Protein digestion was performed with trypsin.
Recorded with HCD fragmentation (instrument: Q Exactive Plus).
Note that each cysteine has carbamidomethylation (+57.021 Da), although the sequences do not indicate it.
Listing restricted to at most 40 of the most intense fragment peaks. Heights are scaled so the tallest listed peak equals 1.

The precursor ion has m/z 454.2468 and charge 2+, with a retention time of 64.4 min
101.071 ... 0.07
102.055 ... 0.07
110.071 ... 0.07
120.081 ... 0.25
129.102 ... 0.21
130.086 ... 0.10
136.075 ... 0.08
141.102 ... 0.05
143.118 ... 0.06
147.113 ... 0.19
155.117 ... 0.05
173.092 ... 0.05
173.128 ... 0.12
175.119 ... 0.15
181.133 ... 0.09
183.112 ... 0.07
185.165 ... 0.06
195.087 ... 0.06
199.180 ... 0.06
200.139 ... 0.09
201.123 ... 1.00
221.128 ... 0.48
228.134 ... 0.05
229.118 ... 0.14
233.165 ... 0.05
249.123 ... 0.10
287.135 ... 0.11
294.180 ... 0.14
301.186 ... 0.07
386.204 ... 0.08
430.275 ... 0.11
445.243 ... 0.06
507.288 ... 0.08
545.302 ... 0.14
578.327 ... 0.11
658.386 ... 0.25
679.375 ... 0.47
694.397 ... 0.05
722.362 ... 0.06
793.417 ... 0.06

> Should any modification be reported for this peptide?
No modifications to list.

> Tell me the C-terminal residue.
Lysine, written K.

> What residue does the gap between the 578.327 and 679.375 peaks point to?
The gap equals 101.048 and corresponds to threonine (T), which has a residue mass of 101.048.

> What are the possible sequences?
{"DLTANVFK": "confident"}

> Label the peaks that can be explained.
- 201.12: a2
- 679.38: y6
- 120.08: Imm-F
- 129.10: y1-H2O
- 147.11: y1
- 294.18: y2
- 229.12: b2
- 287.14: internal-TAN
- 578.33: y5
- 130.09: y1-NH3
- 507.29: y4
- 386.20: internal-TANV
- 445.24: p-H2O++
- 173.09: internal-TA

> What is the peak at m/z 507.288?
The ion observed at m/z 507.288 is y4. It represents the last 4 residues (NVFK), charge 1+.

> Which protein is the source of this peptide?
ERBB-3 BINDING PROTEIN 1 (AXG93_1774s1310, A0A176W361), residues 60 to 67.

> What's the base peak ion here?
The m/z 201.123 peak is a2, meaning the first 2 residues (DL), charge 1+, minus CO.

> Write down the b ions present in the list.
b2.